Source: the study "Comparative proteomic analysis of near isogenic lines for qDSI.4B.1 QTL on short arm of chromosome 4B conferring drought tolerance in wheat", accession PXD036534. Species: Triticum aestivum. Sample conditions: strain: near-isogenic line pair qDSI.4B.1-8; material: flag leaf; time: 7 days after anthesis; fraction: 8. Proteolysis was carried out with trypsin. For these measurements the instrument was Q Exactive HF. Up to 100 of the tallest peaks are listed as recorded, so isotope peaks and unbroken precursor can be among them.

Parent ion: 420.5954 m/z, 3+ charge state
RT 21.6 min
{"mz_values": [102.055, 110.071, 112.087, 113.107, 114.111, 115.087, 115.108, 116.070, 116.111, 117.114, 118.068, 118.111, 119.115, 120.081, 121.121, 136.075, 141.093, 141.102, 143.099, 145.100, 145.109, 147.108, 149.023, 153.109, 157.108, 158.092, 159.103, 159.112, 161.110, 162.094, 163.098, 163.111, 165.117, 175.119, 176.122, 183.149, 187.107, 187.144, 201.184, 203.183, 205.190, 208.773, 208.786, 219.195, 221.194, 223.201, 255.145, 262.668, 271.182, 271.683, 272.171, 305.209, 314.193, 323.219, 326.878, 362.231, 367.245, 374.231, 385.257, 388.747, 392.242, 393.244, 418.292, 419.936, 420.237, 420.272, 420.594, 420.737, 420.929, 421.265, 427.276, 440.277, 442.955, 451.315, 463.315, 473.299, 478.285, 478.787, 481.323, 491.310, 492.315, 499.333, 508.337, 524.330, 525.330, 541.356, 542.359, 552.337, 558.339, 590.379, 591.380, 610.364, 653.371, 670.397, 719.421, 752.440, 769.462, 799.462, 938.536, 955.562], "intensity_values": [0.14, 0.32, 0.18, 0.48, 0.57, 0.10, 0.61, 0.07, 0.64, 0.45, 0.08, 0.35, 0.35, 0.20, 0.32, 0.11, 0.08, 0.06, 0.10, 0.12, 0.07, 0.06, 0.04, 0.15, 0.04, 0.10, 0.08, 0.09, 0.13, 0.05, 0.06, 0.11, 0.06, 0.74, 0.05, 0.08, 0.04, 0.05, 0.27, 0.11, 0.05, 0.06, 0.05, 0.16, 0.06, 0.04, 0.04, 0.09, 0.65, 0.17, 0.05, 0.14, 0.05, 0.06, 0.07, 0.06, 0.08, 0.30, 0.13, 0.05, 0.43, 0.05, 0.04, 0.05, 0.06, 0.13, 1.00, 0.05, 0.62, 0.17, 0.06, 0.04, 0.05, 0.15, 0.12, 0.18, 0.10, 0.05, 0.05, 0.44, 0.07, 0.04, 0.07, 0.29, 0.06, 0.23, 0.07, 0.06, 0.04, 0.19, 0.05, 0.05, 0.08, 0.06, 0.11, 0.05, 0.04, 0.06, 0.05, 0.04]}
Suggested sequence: [iTRAQ8plex]-SVVEPIRR
Conf.: high, 98%
Theoretical neutral mass: 1258.7664 Da; Bonds covered: 5 of 7; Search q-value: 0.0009; Observed mass: 1258.764 Da
Fragment annotation: 102.055 (immonium E), 112.087 (immonium R-NH3), 113.107 (reporter ion), 114.111 (reporter ion), 115.108 (reporter ion), 116.111 (reporter ion), 117.114 (reporter ion), 118.111 (reporter ion), 119.115 (reporter ion), 121.121 (reporter ion), 157.108 (y1-H2O), 158.092 (y1-NH3), 175.119 (y1), 176.122 (y1 isotope), 262.668 (y4-NH3++), 271.182 (y4++), 271.683 (y4++ isotope), 305.209 (tag ion), 314.193 (y2-NH3), 367.245 (int(PIR)), 392.242 (b1), 393.244 (b1 isotope), 420.594 (p+++), 420.929 (p+++ isotope), 421.265 (p+++ 2nd isotope), 427.276 (y3-NH3), 463.315 (a2), 473.299 (b2-H2O), 491.310 (b2), 492.315 (b2 isotope), 524.330 (y4-NH3), 525.330 (y4-NH3 isotope), 541.356 (y4), 542.359 (y4 isotope), 590.379 (b3), 591.380 (b3 isotope), 653.371 (y5-NH3), 670.397 (y5), 719.421 (b4), 752.440 (y6-NH3), 769.462 (y6)